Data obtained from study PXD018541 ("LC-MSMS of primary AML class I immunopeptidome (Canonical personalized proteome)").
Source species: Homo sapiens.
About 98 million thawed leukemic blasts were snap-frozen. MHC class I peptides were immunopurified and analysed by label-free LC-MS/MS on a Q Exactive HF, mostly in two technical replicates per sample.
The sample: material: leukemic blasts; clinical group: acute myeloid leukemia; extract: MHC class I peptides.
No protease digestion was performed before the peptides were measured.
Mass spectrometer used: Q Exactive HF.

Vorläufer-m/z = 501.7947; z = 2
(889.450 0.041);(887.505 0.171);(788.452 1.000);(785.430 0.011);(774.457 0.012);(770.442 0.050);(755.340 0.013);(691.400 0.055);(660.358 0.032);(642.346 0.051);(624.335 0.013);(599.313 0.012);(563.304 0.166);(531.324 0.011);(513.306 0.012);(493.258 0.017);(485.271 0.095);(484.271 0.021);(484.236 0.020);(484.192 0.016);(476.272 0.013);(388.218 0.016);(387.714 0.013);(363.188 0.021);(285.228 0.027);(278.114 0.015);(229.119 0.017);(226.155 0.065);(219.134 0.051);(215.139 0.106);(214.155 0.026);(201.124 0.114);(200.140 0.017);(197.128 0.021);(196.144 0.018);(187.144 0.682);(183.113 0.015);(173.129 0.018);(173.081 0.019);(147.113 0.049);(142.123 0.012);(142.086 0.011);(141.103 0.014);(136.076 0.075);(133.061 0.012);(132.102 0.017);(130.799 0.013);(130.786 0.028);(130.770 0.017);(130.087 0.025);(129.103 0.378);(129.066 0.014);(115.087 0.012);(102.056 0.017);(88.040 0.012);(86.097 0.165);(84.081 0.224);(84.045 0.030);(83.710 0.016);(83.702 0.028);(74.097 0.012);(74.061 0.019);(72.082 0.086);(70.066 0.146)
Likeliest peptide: TIPKSLSEK, probability 0.99
Mods: none; Molecular formula: C44H79N11O15; Calculated monoisotopic mass: 1001.5757 Da; Intensity explained: 76%; Cleavages seen: 6 of 8; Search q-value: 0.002; Protein match: Monoacylglycerol lipase ABHD2 (ABHD2, P08910); Taxon: Homo sapiens; Order not shown by the fragments: T1-I2, S7-E8
Peak annotations:
(889.450 0.041) unassigned;(887.505 0.171) unassigned;(788.452 1.000) y7;(785.430 0.011) unassigned;(774.457 0.012) unassigned;(770.442 0.050) y7-H2O;(755.340 0.013) unassigned;(691.400 0.055) y6;(660.358 0.032) unassigned;(642.346 0.051) int(PKSLSE);(624.335 0.013) unassigned;(599.313 0.012) unassigned;(563.304 0.166) y5;(531.324 0.011) unassigned;(513.306 0.012) int(PKSLS);(493.258 0.017) unassigned;(485.271 0.095) unassigned;(484.271 0.021) unassigned;(484.236 0.020) unassigned;(484.192 0.016) unassigned;(476.272 0.013) y4;(388.218 0.016) unassigned;(387.714 0.013) unassigned;(363.188 0.021) y3;(285.228 0.027) unassigned;(278.114 0.015) unassigned;(229.119 0.017) unassigned;(226.155 0.065) int(PK);(219.134 0.051) unassigned;(215.139 0.106) b2;(214.155 0.026) unassigned;(201.124 0.114) int(SL);(200.140 0.017) unassigned;(197.128 0.021) b2-H2O;(196.144 0.018) unassigned;(187.144 0.682) a2;(183.113 0.015) int(SL-H2O);(173.129 0.018) int(SL-CO);(173.081 0.019) unassigned;(147.113 0.049) y1;(142.123 0.012) unassigned;(142.086 0.011) unassigned;(141.103 0.014) unassigned;(136.076 0.075) unassigned;(133.061 0.012) unassigned;(132.102 0.017) unassigned;(130.799 0.013) unassigned;(130.786 0.028) unassigned;(130.770 0.017) unassigned;(130.087 0.025) y1-NH3;(129.103 0.378) y1-H2O;(129.066 0.014) unassigned;(115.087 0.012) unassigned;(102.056 0.017) immonium E;(88.040 0.012) unassigned;(86.097 0.165) immonium L/I;(84.081 0.224) immonium K-NH3;(84.045 0.030) immonium E-H2O;(83.710 0.016) unassigned;(83.702 0.028) unassigned;(74.097 0.012) unassigned;(74.061 0.019) a1;(72.082 0.086) unassigned;(70.066 0.146) immonium P